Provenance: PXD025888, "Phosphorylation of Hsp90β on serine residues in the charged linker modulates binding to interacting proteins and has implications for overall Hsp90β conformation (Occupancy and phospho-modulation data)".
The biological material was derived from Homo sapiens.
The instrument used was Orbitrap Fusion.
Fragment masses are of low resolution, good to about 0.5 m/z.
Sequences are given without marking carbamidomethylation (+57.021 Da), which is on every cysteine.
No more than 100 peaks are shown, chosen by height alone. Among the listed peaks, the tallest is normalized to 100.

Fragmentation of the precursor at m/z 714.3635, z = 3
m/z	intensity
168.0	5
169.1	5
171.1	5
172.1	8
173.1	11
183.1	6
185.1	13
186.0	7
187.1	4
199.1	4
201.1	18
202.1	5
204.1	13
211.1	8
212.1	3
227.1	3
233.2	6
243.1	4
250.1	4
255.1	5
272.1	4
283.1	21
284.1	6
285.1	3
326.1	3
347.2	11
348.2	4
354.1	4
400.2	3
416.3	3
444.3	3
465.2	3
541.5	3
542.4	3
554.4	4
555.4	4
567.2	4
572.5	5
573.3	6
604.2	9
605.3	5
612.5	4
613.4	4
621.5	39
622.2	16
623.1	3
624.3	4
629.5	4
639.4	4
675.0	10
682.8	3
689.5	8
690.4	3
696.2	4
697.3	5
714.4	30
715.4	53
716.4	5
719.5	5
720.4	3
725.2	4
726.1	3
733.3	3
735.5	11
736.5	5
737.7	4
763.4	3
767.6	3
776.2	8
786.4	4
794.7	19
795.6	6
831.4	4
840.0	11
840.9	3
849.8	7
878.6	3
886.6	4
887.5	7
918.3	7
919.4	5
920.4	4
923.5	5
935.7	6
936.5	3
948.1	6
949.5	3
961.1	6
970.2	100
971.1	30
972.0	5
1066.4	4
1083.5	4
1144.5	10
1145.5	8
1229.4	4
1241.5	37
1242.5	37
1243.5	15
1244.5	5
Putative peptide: AEAPGQPLK[Label:13C(6)15N(2)]PPEGQEGFSQR[Label:13C(6)15N(4)]
Match confidence: very strong
Monoisotopic mass: 2140.0668 Da
Protein's organism: Homo sapiens
Neutral mass: 2140.069 Da
Residues whose order the peaks leave open: A1-E2, P4-Q6, P7-L8, P11-E12, G13-Q14, G16-F17, S18-Q19
Interpreted peaks:
y1 185.1
y3 400.2
y5 604.2
y6 733.3
y8 918.3
y10 1144.5
y11 1241.5
y11 2+ 621.5
y12 2+ 689.5
y14 2+ 794.7
b2 201.1
b3 272.1
a2 173.1
y5 isotope 605.3
y8 isotope 919.4
y10 isotope 1145.5